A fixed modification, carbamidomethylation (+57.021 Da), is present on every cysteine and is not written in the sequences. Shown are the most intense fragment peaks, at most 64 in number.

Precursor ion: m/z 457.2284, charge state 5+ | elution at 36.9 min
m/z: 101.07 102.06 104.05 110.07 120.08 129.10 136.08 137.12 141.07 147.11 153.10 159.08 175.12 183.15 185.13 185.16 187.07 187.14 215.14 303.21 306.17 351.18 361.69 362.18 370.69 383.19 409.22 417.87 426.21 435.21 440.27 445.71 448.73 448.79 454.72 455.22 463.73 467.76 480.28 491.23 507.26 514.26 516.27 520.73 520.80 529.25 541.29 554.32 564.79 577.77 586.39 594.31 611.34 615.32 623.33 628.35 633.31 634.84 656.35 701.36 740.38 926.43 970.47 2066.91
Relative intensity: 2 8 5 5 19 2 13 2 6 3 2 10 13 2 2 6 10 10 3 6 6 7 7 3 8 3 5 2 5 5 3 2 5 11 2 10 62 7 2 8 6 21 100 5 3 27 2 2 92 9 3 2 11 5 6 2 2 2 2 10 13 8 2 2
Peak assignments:
175.12,y1 +R
303.21,y2 +K
440.27,y3 +H
554.32,y4 +N
611.34,y5 +G
306.17,y5++
740.38,y6 +E
370.69,y6++
435.21,y7++ +E
926.43,y8 +G
463.73,y8++
529.25,y9++ +M
577.77,y10++ +P
417.87,y11+++ +P
514.26,b4
409.22,b6++ +FR
516.27,b8++ +VD
564.79,b9++ +P
594.31,y5-NH3
361.69,y6-H2O++
426.21,y7-H2O++
454.72,y8-H2O++
455.22,y8-NH3++
520.73,y9-NH3++
507.26,b8-H2O++
159.08,int GE-CO
187.07,int GE
102.06,Imm-E
104.05,Imm-M
110.07,Imm-H
120.08,Imm-F
Suggested sequence: RLEDFRVDPPMGEEGNHKR
How sure: 99%
Next best: -
Molecular formula: C96H152N32O31S | Matched intensity: 77% | Bonds covered: 13 of 18 | Protein's organism: Homo sapiens | Order taken from the database: R1-D4, F5-R6, V7-D8

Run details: The sample originates from Homo sapiens. Conditions of this sample: extract: whole proteome; method: triplex SILAC (light/medium/heavy), basic reversed-phase fractionation, Q Exactive; silac mix: light DMSO, medium lenalidomide 1 uM, heavy lenalidomide 10 uM; fraction: 01. The digest was prepared with trypsin. Precursor fragmentation: HCD.